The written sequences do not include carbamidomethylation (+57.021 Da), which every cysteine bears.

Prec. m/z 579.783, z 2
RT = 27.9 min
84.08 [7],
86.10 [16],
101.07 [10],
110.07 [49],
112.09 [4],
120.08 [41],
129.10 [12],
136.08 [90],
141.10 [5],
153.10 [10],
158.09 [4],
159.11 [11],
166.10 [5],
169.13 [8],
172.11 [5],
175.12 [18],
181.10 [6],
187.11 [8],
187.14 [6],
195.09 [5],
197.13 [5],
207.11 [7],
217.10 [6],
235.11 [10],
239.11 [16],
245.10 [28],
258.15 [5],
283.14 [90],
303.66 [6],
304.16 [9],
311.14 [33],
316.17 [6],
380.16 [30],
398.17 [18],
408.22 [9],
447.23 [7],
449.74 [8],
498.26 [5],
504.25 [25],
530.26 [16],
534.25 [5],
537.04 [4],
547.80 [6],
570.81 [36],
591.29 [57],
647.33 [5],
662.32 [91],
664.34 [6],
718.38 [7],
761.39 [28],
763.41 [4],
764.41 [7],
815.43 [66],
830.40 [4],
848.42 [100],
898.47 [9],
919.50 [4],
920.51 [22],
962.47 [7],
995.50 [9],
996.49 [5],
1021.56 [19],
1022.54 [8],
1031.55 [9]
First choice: YFSERATER (95%)
Modifications: none
Calculated monoisotopic mass: 1157.5465 Da
Explained intensity: 43%
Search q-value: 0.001
Observed mass: 1157.551 Da
Interpreted peaks:
848.42  y7
283.14  a2
136.08  imm(Y)
120.08  imm(F)
311.14  b2
380.16  b3-H2O
761.39  y6
175.12  y1
398.17  b3
235.11  int FS
995.50  y8
304.16  y2
207.11  int FS-CO
217.10  int FS-H2O
112.09  imm(R-NH3)
830.40  y7-H2O
158.09  y1-NH3
Looks chimeric with: VPM[Oxidation]PALTEER, 2+, precursor 579.80. Ions: b2 197.13, y4 534.25, y5 647.33, y6 718.38, y7 815.43

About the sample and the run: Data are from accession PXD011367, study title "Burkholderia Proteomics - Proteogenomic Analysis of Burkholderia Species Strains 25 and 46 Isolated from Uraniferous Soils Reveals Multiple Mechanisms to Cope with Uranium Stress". Origin (species): Burkholderia sp. H5.7(2011). Sample details: strain: SRS-46; genome: SAMN08567954; material: cells; treatment: uranyl nitrate; dose: 1000 µM uranium; time: 1 day; medium: 4 M medium with 0.04% yeast extract. Digestion of the proteins employed trypsin. Acquisition instrument: Q Exactive.